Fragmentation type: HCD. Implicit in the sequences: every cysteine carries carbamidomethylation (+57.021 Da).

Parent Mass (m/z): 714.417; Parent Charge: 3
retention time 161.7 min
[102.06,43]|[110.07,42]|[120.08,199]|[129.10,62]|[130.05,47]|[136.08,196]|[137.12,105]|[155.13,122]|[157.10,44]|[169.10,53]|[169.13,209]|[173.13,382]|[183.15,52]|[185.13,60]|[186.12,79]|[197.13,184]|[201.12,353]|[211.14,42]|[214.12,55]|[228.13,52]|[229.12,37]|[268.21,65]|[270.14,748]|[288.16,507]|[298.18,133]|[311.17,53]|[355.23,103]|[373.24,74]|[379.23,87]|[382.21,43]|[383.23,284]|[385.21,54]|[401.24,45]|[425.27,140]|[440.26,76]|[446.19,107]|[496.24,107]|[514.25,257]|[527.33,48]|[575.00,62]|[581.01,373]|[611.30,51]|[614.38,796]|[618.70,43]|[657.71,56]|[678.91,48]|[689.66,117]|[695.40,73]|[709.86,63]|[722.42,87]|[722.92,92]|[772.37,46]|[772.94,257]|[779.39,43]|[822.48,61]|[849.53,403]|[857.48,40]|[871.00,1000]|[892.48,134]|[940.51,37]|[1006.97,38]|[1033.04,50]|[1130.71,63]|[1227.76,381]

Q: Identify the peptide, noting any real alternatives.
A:
1. SLSIPVTSEPPALPPKPLAAR (prob. 99%)

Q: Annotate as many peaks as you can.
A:
immonium E: 102.06
int(PA): 169.10
int(PV-CO): 169.13
a2: 173.13
int(IP-CO): 183.15
int(AL): 185.13
int(PV): 197.13
b2: 201.12
int(IP): 211.14
b3-H2O: 270.14
b3: 288.16
int(SIP): 298.18
a4: 373.24
int(PPAL): 379.23
b4-H2O: 383.23
int(PVTS): 385.21
b4: 401.24
y8^2: 425.27
int(PVTSE): 514.25
y5: 527.33
int(PVTSEP): 611.30
y12^2: 614.38
y18^3: 618.70
y13^2: 678.91
y14^2: 722.42
y14^2+i: 722.92
y15^2: 772.94
y16^2: 822.48
y8: 849.53
y17^2: 871.00
y11: 1130.71
y12: 1227.76